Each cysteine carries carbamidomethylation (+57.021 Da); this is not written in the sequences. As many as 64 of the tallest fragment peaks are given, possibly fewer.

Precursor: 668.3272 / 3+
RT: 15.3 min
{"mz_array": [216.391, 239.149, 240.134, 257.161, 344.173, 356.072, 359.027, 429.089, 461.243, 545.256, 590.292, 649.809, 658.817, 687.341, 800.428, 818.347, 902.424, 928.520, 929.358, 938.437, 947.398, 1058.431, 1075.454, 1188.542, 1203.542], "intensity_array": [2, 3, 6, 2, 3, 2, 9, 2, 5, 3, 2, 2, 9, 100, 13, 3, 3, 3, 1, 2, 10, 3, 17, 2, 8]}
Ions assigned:
mz,ion
687.341,y6
1075.454,b10
800.428,y7
947.398,b9
658.817,b12(2+)
1203.542,b11
461.243,y4
928.520,y8
344.173,y6(2+)
818.347,b8
545.256,b5
1058.431,b10-NH3
902.424,y16(2+)
590.292,y5
649.809,b12-H2O(2+)
257.161,int QK
Possible sequences:
1. KATEDEGSEQKIPEATNR	near certain
Molecular formula: C81H135N25O34 | Calculated mass: 2001.9603 Da | Explained intensity: 86% | Bond coverage: 9 of 17 | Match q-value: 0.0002 | Source protein: Antithrombin-III (SERPINC1, P01008) | Precursor neutral mass: 2001.960 Da | Order not fixed by the main ion series: K1-A2, T3-D5, E6-S8, A15-R18

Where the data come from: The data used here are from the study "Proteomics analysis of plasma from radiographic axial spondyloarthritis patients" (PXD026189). The origin of the sample is Homo sapiens. The sample: material: depleted plasma; time: baseline; treatment: none (pre-treatment); clinical group: axial spondyloarthritis, non-responder. The enzyme used for digestion was trypsin. Data acquired on Q Exactive HF.